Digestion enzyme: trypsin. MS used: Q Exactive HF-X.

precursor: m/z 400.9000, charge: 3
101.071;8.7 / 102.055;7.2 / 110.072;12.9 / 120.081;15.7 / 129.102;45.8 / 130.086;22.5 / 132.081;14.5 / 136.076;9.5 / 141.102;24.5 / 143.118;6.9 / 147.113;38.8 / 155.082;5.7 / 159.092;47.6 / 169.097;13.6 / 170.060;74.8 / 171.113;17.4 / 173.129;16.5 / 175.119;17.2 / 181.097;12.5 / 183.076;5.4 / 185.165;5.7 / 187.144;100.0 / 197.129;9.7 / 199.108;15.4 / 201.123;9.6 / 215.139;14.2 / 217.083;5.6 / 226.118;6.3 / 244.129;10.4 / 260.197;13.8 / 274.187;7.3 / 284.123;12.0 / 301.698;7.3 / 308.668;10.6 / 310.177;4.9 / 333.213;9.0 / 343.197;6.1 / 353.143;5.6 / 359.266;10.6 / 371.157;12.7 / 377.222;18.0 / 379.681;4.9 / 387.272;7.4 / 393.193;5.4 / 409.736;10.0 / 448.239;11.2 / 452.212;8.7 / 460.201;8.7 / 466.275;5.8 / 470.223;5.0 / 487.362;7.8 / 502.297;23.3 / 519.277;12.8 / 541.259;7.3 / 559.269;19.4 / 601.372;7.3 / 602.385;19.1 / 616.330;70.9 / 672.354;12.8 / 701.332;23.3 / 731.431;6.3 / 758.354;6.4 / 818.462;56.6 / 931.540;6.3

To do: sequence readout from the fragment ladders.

The neutral mass of the precursor (m/z 400.9000, 3+) is 1199.678 Da.

y ladder as read from the C-terminus, with water plus a proton (19.018) as the base:
y1 147.113: +128.095 = K
y2 260.197: +113.084 = L/I
y3 359.266: +99.069 = V
y4 487.362: +128.096 = K
y5 602.385: +115.023 = D
y6 731.431: +129.046 = E
y7 818.462: +87.031 = S
y8 931.540: +113.078 = L/I
From: last y ion; to: whole peptide (MH+); difference: 269.15 = unidentified residues

Sequence with mass gaps: [269.15]LSEDKVLK. Mass does not tell L from I, so L stands for either.

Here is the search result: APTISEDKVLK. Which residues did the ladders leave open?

269.15 Da is APT, whose residues add up to 269.138.
Its calculated mass is 1199.676 Da, and the precursor gives 1199.678.

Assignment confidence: near certain, 99%
Assigned peaks: 147.113 (y1+); 260.197 (y2+); 359.266 (y3+); 487.362 (y4+); 602.385 (y5+); 301.698 (y5++); 731.431 (y6+); 818.462 (y7+); 409.736 (y7++); 931.540 (y8+); 466.275 (y8++); 377.222 (y10+++); 169.097 (b2+); 129.102 (y1-H2O+); 130.086 (y1-NH3+); 519.277 (b10-NH3++); 141.102 (a2+); 343.197 (DKV internal); 460.201 (SEDK internal); 102.055 (immonium E)